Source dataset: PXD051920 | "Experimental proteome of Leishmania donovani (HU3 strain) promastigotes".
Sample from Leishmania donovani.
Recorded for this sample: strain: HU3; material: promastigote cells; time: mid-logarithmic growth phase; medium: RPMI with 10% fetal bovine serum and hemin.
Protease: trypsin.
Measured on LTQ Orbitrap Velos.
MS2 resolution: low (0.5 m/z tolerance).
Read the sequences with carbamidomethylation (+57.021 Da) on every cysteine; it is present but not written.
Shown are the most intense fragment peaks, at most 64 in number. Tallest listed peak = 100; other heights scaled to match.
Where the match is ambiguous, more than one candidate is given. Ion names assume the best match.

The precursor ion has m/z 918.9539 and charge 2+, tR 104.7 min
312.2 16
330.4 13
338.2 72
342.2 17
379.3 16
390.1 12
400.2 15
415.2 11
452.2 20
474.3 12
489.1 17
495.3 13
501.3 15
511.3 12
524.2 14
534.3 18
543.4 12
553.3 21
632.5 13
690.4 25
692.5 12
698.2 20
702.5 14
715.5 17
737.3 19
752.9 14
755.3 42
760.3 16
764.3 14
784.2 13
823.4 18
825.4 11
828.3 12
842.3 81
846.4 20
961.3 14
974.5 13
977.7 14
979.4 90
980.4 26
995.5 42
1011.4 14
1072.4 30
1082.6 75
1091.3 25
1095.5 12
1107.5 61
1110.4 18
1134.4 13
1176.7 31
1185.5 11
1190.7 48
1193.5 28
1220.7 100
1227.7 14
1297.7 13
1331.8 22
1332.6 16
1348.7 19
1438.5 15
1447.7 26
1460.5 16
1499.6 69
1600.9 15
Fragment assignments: [(1220.7, "y(11)"), (979.4, "y(9)"), (842.3, "y(8)"), (1082.6, "b(9)"), (338.2, "y(2)"), (1499.6, "b(14)"), (1107.5, "y(10)"), (755.3, "y(7)"), (995.5, "b(8)"), (1447.7, "y(13)"), (980.4, "y(9) 13C"), (698.2, "y(6)"), (1348.7, "y(12)"), (737.3, "y(7)-H2O"), (702.5, "a(6)"), (1297.7, "b(12)"), (390.1, "b(3)")]
Proposed peptide: LFEVQLQHSGSASDYR, 0.99
Mods: none; Monoisotopic mass: 1835.8802 Da; Cleavages seen: 10 of 15; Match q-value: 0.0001